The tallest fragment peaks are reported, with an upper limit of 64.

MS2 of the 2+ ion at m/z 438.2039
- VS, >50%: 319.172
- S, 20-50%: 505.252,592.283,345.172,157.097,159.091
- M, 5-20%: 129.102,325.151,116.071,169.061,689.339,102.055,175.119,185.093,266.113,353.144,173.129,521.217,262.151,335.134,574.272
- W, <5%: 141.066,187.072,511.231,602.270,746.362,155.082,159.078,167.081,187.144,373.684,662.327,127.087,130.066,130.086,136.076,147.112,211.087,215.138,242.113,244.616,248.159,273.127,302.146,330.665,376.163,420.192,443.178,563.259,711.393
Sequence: EGPSWGSR 99%
Modified residues: none
Chemical formula: C37H54N12O13
Calculated monoisotopic mass: 874.3933 Da
Precursor mass error: -0.1 ppm
Bond coverage: 7 of 7
From protein: Voltage-gated potassium channel regulatory subunit KCNF1 (Kcnf1, Q7TSH7)
Protein positions: 459-466
Species: Mus musculus
Residues whose order the peaks leave open: none
Ion assignments: 102.055 [a1] | 127.087 [internal GP-CO] | 155.082 [internal GP] | 157.097 [internal PS-CO] | 159.078 [a2] | 159.091 [imm. W] | 167.081 [internal PS-H2O] | 169.061 [b2-H2O] | 175.119 [y1] | 185.093 [internal PS] | 187.072 [b2] | 242.113 [internal GPS] | 244.616 [y4-NH3++] | 262.151 [y2] | 266.113 [b3-H2O] | 302.146 [y3-NH3] | 319.172 [y3] | 345.172 [y6++] | 353.144 [b4-H2O] | 373.684 [y7++] | 505.252 [y4] | 574.272 [y5-H2O] | 592.283 [y5] | 689.339 [y6] | 746.362 [y7]

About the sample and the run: Organism(s): Mus musculus. Digestion enzyme: trypsin. Acquisition was done on Q Exactive.